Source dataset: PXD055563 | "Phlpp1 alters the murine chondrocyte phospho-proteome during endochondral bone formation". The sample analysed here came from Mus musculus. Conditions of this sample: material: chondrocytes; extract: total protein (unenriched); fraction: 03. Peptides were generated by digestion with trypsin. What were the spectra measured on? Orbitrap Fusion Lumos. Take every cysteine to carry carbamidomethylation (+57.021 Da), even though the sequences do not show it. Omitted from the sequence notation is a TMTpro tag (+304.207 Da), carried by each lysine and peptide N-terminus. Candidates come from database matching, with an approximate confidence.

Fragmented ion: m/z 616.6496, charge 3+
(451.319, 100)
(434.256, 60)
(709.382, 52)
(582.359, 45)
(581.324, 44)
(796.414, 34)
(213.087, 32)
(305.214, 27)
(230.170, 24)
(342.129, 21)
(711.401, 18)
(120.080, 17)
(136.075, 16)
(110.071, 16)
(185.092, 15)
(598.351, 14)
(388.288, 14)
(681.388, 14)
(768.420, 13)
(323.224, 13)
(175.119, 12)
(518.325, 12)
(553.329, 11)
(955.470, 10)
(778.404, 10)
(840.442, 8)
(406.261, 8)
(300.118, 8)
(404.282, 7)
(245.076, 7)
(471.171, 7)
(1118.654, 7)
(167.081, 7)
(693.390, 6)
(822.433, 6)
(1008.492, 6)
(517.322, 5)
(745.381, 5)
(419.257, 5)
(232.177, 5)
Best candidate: EFQSPDEEMK, 99%
Modifications: only the fixed ones | Theoretical neutral mass: 1846.9268 Da | Precursor mass error: +0.1 ppm | Share of listed intensity explained: 79% | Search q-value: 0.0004 | Residues the ladder does not order: none
Ion assignments: 451.319 is y1 | 582.359 is y2 | 711.401 is y3 | 840.442 is y4 | 955.470 is y5 | 434.256 is b1 | 581.324 is b2 | 709.382 is b3 | 796.414 is b4 | 1008.492 is b6 | 693.390 is y3-H2O | 822.433 is y4-H2O | 778.404 is b4-H2O | 406.261 is a1 | 553.329 is a2 | 681.388 is a3 | 768.420 is a4 | 167.081 is internal SP-H2O | 185.092 is internal SP | 213.087 is internal PD | 245.076 is internal DE | 300.118 is internal SPD | 342.129 is internal PDE | 471.171 is internal PDEE | 120.080 is imm. F | 305.214 is intact tag